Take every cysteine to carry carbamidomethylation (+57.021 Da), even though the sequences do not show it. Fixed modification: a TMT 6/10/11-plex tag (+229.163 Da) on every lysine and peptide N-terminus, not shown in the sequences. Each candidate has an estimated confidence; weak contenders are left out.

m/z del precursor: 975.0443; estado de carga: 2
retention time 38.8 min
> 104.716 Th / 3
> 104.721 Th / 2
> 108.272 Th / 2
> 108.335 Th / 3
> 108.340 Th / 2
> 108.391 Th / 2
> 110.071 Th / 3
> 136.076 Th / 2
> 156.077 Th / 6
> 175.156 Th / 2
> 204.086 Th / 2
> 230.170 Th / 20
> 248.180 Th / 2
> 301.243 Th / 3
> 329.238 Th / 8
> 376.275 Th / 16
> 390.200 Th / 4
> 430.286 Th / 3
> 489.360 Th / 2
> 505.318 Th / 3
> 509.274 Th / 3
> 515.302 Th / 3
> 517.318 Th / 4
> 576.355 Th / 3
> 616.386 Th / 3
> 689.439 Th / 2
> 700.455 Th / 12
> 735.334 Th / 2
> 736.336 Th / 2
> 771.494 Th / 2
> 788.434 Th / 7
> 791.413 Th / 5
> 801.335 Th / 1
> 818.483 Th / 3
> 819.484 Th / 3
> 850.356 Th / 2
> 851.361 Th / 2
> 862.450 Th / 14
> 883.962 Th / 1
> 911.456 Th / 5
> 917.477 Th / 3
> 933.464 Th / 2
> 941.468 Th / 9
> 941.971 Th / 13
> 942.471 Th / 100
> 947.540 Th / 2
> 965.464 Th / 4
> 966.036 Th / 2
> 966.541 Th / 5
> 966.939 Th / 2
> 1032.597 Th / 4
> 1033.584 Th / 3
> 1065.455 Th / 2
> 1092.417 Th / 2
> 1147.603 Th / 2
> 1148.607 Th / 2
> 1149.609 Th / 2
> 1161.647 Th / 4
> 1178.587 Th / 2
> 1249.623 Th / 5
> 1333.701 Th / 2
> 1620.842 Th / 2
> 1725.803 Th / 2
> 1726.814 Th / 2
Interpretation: VTSVGDEGGFAPNLK [firm, 99%]
Mods: only the fixed ones; Formula: C81[13C]8H143N19[15N]2O27; Theoretical neutral mass: 1948.0671 Da; Share of listed intensity explained: 31%; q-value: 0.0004; Protein: Enolase (eno, A0A6P1ZJP1); Taxon: Oceanidesulfovibrio marinus; Neutral mass: 1948.074 Da; Peptide ends: one end was not made by the enzyme
Explained peaks: 230.170 -> whole tag, 301.243 -> a_1+, 329.238 -> b_1+, 376.275 -> y_1+, 430.286 -> b_2+, 489.360 -> y_2+, 517.318 -> b_3+, 616.386 -> b_4+, 700.455 -> y_4+, 771.494 -> y_5+, 788.434 -> b_6+, 917.477 -> b_7+, 966.036 -> p-H2O++, 966.541 -> p-H2O++ 13C, 1032.597 -> y_8+, 1161.647 -> y_9+, 1178.587 -> b_10+, 1249.623 -> b_11+, 1333.701 -> y_11+, 1620.842 -> y_14+

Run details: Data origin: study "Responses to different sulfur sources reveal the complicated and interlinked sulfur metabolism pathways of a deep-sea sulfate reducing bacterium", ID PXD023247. Organism(s): Oceanidesulfovibrio marinus. The sample: run type: fraction series; strain: CS1; material: cells. The peptides come from proteins digested with trypsin. Spectra were recorded on Q Exactive Plus using HCD fragmentation.